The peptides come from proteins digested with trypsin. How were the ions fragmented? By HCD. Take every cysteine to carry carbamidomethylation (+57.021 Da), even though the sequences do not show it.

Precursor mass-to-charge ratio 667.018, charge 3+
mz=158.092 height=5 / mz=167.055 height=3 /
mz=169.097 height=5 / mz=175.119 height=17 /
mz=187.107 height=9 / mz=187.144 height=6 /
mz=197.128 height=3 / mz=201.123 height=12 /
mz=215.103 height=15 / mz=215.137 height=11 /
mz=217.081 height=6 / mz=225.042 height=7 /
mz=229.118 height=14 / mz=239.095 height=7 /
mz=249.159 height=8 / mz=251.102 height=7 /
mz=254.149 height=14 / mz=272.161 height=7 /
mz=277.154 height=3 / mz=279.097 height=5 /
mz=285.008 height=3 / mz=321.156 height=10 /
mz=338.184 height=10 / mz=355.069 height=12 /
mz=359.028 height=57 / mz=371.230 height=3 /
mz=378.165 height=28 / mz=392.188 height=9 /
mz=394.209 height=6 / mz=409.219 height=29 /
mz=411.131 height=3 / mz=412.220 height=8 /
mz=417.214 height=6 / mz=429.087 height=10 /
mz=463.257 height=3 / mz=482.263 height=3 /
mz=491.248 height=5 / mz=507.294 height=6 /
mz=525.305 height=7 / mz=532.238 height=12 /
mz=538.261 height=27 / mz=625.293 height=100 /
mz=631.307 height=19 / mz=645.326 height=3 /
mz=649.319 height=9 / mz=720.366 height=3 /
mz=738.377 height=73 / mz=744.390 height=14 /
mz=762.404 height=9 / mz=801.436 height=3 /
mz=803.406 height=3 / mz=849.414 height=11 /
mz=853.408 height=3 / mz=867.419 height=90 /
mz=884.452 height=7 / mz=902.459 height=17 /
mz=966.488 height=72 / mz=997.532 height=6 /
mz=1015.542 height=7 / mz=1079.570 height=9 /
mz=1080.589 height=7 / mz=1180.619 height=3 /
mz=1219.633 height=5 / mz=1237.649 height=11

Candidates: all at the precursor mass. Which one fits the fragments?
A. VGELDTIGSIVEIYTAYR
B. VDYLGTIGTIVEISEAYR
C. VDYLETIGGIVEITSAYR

B, VDYLGTIGTIVEISEAYR.

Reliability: 0.99
Ion assignments: [(625.293, "y5+"), (867.419, "y7+"), (738.377, "y6+"), (966.488, "y8+"), (409.219, "y3+"), (378.165, "b3+"), (538.261, "y4+"), (631.307, "b6-H2O+"), (175.119, "y1+"), (902.459, "b9-H2O+"), (215.103, "b2+"), (744.390, "b7-H2O+"), (229.118, "int VE"), (254.149, "int LGT-H2O"), (201.123, "int IS"), (215.137, "int TI"), (1237.649, "y11+"), (849.414, "y7-H2O+"), (338.184, "y2+"), (321.156, "y2-NH3+"), (1079.570, "y9+"), (187.107, "a2+"), (649.319, "b6+"), (392.188, "y3-NH3+"), (762.404, "b7+"), (249.159, "int YL-CO"), (1015.542, "b10-H2O+"), (884.452, "y16-NH3++"), (251.102, "int DY-CO"), (272.161, "int LGT"), (217.081, "int SE"), (187.144, "int TI-CO"), (279.097, "int DY"), (158.092, "y1-NH3+"), (1219.633, "y11-H2O+"), (491.248, "b4+"), (277.154, "int YL"), (720.366, "y6-H2O+"), (1180.619, "y10+"), (197.128, "int TI-H2O"), (371.230, "int GTIV"), (463.257, "a4+")]